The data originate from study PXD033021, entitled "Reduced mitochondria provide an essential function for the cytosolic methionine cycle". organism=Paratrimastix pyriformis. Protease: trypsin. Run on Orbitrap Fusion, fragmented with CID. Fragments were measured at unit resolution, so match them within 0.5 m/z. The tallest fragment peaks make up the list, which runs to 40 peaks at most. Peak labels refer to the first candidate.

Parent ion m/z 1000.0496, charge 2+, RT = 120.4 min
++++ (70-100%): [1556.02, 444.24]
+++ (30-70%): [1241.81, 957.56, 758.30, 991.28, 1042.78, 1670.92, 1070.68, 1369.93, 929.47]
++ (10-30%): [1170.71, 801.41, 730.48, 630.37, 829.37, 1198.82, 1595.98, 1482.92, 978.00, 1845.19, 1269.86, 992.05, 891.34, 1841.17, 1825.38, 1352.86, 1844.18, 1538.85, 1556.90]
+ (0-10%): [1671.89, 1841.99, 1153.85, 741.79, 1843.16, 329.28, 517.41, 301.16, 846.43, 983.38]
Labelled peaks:
301.16: a1
329.28: b1
444.24: b2
517.41: y4
630.37: b3
730.48: y6
758.30: b4
801.41: y7 or a5
829.37: b5
929.47: y8
957.56: b6
991.28: prec-H2O²⁺
1042.78: y9
1070.68: b7
1170.71: y10
1198.82: b8
1241.81: y11
1269.86: b9
1352.86: y12-NH3
1369.93: y12
1482.92: b11
1538.85: y13-NH3
1556.02: y13
1556.90: y13 isotope
1595.98: b12
1670.92: y14
1671.89: y14 isotope
Proposed peptides:
1) (+229.16)-VDWQAQLQANVLTQR (confidence 99%)
Modifications: a TMT 6/10/11-plex tag on the N-terminus
Chemical formula: C85[13C]4H144N25[15N]O26
Monoisotopic mass: 1998.0850 Da
Explained intensity: 86%
Cleavages seen: 11 of 14
Protein's organism: Paratrimastix pyriformis
Order not shown by the fragments: N10-V11, T13-R15